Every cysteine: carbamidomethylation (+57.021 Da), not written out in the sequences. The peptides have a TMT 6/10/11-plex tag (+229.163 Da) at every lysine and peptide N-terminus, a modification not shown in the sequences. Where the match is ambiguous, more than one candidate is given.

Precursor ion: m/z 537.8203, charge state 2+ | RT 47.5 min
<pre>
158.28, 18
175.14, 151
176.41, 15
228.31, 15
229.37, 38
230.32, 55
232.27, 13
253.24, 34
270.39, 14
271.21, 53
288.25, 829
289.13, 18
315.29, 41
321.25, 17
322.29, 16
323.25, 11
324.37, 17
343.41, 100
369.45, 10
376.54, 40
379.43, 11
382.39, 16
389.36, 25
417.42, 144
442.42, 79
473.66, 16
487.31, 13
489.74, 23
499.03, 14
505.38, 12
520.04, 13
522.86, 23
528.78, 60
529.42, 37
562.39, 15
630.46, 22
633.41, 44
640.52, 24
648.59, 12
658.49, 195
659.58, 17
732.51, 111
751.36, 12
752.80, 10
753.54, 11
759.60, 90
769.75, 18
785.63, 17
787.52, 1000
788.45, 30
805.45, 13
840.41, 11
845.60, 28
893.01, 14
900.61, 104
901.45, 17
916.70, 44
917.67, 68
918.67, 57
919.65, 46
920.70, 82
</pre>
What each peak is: 175.14 y1, 271.21 y2-NH3, 288.25 y2, 315.29 a1, 343.41 b1, 417.42 y3, 442.42 b2, 630.46 a4, 633.41 y5, 640.52 b4-H2O, 658.49 b4, 659.58 b4 isotope, 732.51 y6, 759.60 a5, 787.52 b5, 788.45 b5 isotope, 900.61 b6, 901.45 b6 isotope
Candidate peptides:
1. LVSEELR (high)
Mods: only the fixed ones | Theoretical neutral mass: 1073.6284 Da | Share of listed intensity explained: 74% | From protein: Alpha-protein kinase 3 (Alpk3, Q924C5) | Position in protein: 1383-1389 | Protein's organism: Mus musculus | Neutral mass: 1073.626 Da | Stretches of unproven order: S3-E4

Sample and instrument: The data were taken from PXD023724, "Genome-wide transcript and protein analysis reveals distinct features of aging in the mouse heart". Sample from Mus musculus. Experimental condition: strain: Diversity Outbred; material: heart; mixed in run: 10 mice of ages 6, 12 and 18 months, both sexes. Enzymatic digestion was performed using trypsin. Tandem mass spectra were obtained on Orbitrap Fusion by means of CID fragmentation. Fragment tolerance: 0.5 m/z.